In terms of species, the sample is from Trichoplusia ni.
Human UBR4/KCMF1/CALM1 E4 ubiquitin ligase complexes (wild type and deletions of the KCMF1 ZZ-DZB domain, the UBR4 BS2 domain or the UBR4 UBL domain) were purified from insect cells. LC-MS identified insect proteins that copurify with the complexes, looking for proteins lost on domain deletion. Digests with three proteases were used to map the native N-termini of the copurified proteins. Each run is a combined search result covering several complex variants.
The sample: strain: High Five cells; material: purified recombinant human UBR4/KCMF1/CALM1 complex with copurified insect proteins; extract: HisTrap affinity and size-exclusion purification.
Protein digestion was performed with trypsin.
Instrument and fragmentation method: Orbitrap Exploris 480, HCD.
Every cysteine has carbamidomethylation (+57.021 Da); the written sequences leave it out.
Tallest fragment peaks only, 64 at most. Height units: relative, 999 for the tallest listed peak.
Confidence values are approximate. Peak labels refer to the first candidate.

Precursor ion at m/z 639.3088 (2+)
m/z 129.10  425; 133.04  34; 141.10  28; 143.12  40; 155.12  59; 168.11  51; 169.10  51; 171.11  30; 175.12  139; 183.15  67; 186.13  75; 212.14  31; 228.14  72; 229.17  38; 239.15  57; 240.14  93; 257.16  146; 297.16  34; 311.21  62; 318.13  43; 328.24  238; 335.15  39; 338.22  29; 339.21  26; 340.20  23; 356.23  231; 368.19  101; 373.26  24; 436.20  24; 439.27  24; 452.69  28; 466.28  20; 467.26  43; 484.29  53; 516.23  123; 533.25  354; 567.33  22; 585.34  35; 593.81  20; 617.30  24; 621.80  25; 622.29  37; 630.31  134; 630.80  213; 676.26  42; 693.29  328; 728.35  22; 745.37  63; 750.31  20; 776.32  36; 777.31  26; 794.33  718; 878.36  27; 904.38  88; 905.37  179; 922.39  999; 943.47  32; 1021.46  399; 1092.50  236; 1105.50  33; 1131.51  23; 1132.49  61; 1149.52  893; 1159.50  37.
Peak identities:
y1 +R	175.12
y2 +C	335.15
y3 +T	436.20
y4 +P	533.25
y5 +C	693.29
y6 +T	794.33
y7 +Q	922.39
y8 +V	1021.46
y9 +A	1092.50
y10 +G	1149.52
b2 +KG	186.13
b3 +A	257.16
b4 +V	356.23
b5 +Q	484.29
b6 +T	585.34
b7 +C	745.37
b9 +PT	943.47
y2-NH3	318.13
y4-NH3	516.23
y5-NH3	676.26
y6-H2O	776.32
y6-NH3	777.31
y7-H2O	904.38
y7-NH3	905.37
y7-H2O^2	452.69
y10-H2O	1131.51
y10-NH3	1132.49
b2-H2O	168.11
b2-NH3	169.10
b3-H2O	239.15
b3-NH3	240.14
b4-H2O	338.22
b4-NH3	339.21
b5-H2O	466.28
b5-NH3	467.26
b6-H2O	567.33
b7-NH3	728.35
a3	229.17
a4	328.24
prec-H2O^2	630.31
prec-NH3^2	630.80
int. AV-CO	143.12
int. AV	171.11
int. VQ	228.14
imm C(cam)	133.04
Peptide candidates:
1. KGAVQTCPTCR (prob. 0.99)
Modified residues: only the fixed ones
Formula: C50H88N18O17S2
Theoretical neutral mass: 1276.6016 Da
Error: +1.1 ppm
Intensity explained: 86%
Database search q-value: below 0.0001
Source protein: DnaJ homolog subfamily A member 1 (LOC113500490, A0A7E5W8U8)
Observed mass: 1276.603 Da
Order not fixed by the main ion series: none